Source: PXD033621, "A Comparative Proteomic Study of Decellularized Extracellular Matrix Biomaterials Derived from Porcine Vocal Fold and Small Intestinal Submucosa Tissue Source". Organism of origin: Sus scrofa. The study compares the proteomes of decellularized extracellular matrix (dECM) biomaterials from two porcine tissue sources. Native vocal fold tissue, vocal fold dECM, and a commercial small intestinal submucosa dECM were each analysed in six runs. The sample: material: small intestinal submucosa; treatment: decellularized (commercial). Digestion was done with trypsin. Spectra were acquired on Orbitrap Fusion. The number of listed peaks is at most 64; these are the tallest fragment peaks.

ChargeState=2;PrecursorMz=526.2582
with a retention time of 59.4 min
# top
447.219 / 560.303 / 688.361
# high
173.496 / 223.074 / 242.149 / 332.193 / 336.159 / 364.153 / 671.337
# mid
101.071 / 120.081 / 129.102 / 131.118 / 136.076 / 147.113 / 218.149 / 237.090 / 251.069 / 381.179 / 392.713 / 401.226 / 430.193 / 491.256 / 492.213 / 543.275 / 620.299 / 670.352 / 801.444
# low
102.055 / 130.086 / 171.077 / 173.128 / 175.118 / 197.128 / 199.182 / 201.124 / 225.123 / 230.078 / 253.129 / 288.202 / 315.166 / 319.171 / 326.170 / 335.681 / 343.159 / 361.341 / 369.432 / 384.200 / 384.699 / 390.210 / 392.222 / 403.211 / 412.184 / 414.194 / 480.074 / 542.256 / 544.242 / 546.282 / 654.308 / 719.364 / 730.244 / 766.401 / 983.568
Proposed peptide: C(+47.98)VLQIDNAK (confidence 85%)
Precursor mass error: +0.3 ppm
Explained intensity: 79%
Measured neutral mass: 1050.502 Da
Peak assignments: 560.303 [y5], 688.361 [y6], 447.219 [y4], 671.337 [y6-NH3], 364.153 [b3], 336.159 [a3], 242.149 [int(LQ)], 223.074 [a2], 332.193 [y3], 492.213 [b4], 670.352 [y6-H2O], 392.713 [y7-NH3++], 801.444 [y7], 218.149 [y2], 147.113 [y1], 401.226 [y7++], 129.102 [y1-H2O], 543.275 [y5-NH3], 251.069 [b2], 430.193 [y4-NH3], 101.071 [imm Q], 335.681 [y6-H2O++], 343.159 [int(IDN)], 315.166 [y3-NH3], 130.086 [y1-NH3], 201.124 [y2-NH3], 230.078 [int(DN)], 392.222 [y7-H2O++]